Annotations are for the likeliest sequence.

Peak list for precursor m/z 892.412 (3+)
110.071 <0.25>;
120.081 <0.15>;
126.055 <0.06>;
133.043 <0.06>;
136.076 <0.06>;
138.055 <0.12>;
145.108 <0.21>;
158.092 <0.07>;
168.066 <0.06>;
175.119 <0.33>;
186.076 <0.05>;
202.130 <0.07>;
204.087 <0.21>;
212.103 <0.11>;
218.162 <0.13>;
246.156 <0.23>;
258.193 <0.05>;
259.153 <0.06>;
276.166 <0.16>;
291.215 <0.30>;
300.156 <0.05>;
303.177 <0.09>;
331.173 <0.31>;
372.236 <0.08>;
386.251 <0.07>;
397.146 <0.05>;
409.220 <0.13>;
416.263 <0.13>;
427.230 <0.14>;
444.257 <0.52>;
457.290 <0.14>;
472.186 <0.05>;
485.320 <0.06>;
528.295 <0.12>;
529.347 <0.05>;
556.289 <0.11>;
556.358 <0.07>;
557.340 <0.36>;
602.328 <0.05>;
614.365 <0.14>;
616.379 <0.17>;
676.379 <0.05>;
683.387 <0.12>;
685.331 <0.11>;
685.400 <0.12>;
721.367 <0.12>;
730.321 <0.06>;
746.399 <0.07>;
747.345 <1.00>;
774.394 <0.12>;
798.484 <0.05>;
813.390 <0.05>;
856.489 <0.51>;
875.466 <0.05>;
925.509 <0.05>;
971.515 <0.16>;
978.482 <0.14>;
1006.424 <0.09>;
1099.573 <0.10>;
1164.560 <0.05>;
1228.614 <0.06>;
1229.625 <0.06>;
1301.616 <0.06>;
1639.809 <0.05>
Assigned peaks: 175.119: y1; 276.166: y2; 747.345: y7; 1006.424: y10; 202.130: b1; 331.173: b2; 444.257: b3; 557.340: b4; 614.365: b5; 774.394: b6; 978.482: b8; 158.092: y1-17; 730.321: y7-17; 303.177: a2; 416.263: a3; 529.347: a4; 746.399: a6; 212.103: internal-PN; 397.146: internal-HGSD; 472.186: internal-PGGME; 110.071: immonium H; 120.081: immonium F; 133.043: immonium C(cam); 145.108: tag ion
Top candidate: [iTRAQ4plex]-GELLGC[Carbamidomethyl]FGLTEPNHGSDPGGMETR, probability 0.90
Calculated monoisotopic mass: 2674.2237 Da; Explained intensity: 52%; Backbone bonds with an ion: 11 of 23; Neutral mass: 2674.214 Da

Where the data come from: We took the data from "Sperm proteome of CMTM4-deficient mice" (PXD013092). Taxon: Mus musculus. Sample details: material: sperm; itraq mix: Cmtm4 knockout and wild type. Cleavage enzyme: trypsin. Measurements were performed with Q Exactive as the instrument.